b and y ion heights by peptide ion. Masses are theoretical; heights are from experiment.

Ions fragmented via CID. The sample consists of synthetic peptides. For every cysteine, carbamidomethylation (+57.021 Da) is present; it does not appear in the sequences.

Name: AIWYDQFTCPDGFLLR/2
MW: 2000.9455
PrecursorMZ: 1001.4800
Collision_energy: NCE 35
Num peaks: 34
288.203 4 y2
371.208 5 b3
401.287 9 y3
489.247 2 y8++
534.271 5 b4
539.771 2 y9++
548.355 4 y4
605.377 13 y5
613.305 2 y10++
649.298 9 b5
677.335 4 y11++
720.404 4 y6
734.848 4 y12++
777.357 8 b6
816.380 11 y13++
817.457 100 y7
909.419 76 y14++
924.425 35 b7
965.961 11 y15++
977.487 47 y8
1025.473 21 b8
1078.535 60 y9
1185.503 42 b9
1225.603 29 y10
1282.556 7 b10
1353.662 19 y11
1397.583 11 b11
1454.604 3 b12
1468.689 22 y12
1601.673 11 b13
1631.752 10 y13
1714.757 4 b14
1817.832 1 y14
1827.841 8 b15

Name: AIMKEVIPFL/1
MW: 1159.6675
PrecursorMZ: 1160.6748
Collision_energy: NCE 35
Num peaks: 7
444.264 1 b4
573.307 6 b5
672.375 12 b6
785.459 100 b7
845.513 2 y7
882.512 3 b8
1029.580 12 b9

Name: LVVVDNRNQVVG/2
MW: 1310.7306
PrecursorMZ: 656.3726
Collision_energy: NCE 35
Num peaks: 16
213.160 2 b2
312.228 2 b3
411.297 2 b4
519.788 23 b9++
526.324 2 b5
550.296 2 y10++
569.322 100 b10++
618.857 30 b11++
786.422 3 y7
796.468 2 b7
901.449 5 y8
910.510 1 b8
1000.517 4 y9
1038.569 6 b9
1099.585 3 y10
1137.637 8 b10

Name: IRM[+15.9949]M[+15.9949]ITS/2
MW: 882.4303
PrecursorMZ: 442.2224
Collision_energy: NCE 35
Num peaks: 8
207.098 11 y2
270.192 2 b2
339.177 5 b5++
389.701 100 b6++
564.263 3 b4
614.252 2 y5
677.347 24 b5
778.395 6 b6

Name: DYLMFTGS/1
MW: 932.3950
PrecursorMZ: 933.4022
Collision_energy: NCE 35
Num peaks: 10
279.098 3 b2
392.182 10 b3
411.187 6 y4
523.222 18 b4
542.228 9 y5
655.312 9 y6
670.291 58 b5
771.338 100 b6
818.375 2 y7
828.360 55 b7

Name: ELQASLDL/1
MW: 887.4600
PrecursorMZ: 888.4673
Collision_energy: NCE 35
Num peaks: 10
360.213 1 y3
371.193 8 b3
442.230 14 b4
447.245 2 y4
518.282 10 y5
529.262 17 b5
642.346 66 b6
646.341 25 y6
757.373 100 b7
759.425 1 y7

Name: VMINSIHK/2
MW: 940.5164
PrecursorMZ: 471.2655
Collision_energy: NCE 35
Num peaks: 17
147.113 5 y1
231.116 30 b2
284.172 5 y2
299.669 3 y5++
344.200 5 b3
356.211 23 y6++
397.256 4 y3
398.213 3 b7++
421.731 33 y7++
458.243 4 b4
484.288 11 y4
545.275 4 b5
598.331 31 y5
658.359 3 b6
711.415 100 y6
795.418 20 b7
842.455 9 y7

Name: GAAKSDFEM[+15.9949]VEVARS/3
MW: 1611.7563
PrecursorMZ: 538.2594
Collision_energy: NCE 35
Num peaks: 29
200.103 2 b3
216.632 1 y4++
262.151 12 y2
281.153 3 y5++
328.198 7 b4
330.687 14 y6++
333.188 38 y3
403.688 3 b8++
404.205 32 y7++
415.230 2 b5
432.257 57 y4
468.726 8 y8++
477.205 68 b9++
526.740 50 b10++
530.257 6 b6
561.299 100 y5
591.261 49 b11++
640.795 33 b12++
643.290 3 y11++
660.367 42 y6
676.314 25 b13++
677.325 15 b7
707.338 3 y12++
742.856 9 y13++
754.364 65 b14++
806.368 17 b8
807.403 12 y7
953.403 25 b9
1052.472 5 b10